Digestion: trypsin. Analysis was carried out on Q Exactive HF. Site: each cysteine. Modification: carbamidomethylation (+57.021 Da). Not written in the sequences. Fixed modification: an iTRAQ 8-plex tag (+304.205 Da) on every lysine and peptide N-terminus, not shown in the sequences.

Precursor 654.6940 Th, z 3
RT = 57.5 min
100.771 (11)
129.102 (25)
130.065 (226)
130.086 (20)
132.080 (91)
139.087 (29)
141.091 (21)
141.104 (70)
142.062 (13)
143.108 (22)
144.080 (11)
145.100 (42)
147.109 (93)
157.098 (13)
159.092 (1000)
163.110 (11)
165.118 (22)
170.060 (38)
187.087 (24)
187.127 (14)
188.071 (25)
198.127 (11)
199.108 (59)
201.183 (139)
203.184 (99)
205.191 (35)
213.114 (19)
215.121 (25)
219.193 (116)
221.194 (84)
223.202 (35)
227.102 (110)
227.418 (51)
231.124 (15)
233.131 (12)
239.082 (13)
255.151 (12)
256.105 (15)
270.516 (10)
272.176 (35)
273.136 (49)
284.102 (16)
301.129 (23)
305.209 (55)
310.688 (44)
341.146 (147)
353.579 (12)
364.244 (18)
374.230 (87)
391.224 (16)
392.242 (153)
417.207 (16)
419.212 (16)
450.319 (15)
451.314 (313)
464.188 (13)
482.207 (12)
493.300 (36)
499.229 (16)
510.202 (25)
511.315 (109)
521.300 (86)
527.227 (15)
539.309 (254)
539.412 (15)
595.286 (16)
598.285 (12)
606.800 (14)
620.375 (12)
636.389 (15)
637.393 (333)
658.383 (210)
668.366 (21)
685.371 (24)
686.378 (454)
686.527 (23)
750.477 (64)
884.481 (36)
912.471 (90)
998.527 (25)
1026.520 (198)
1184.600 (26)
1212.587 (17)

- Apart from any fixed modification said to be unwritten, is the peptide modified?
  The answer is no.

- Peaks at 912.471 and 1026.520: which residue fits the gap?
  A residue mass of 114.043, that of asparagine (N), matches the observed gap of 114.049.

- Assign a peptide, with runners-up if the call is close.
  SFFPENWLWK
How sure: almost certain, 99%
Other contenders: none found

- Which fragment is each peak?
  159.09 [immonium W], 199.11 [PE-CO internal], 227.10 [PE internal], 301.13 [NW internal], 305.21 [whole tag], 310.69 [y2-NH3(2+)], 341.15 [PEN internal], 364.24 [a1], 392.24 [b1], 451.31 [y1], 511.32 [a2], 521.30 [b2-H2O], 539.31 [b2], 637.39 [y2], 658.38 [a3], 668.37 [b3-H2O], 686.38 [b3], 750.48 [y3], 884.48 [a5], 912.47 [b5], 1026.52 [b6], 1184.60 [a7], 1212.59 [b7]

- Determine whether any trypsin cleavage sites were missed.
  No missed cleavages.

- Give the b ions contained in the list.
  b1, b2, b3, b5, b6 and b7.

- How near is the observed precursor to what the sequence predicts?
  Since the calculated m/z is 654.6960, the error works out to -3.0 ppm.

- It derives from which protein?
  Uncharacterized protein (LOC102189753, A0A452FKE5), residues 757 to 766; the same sequence is also encoded elsewhere (other genes: 1).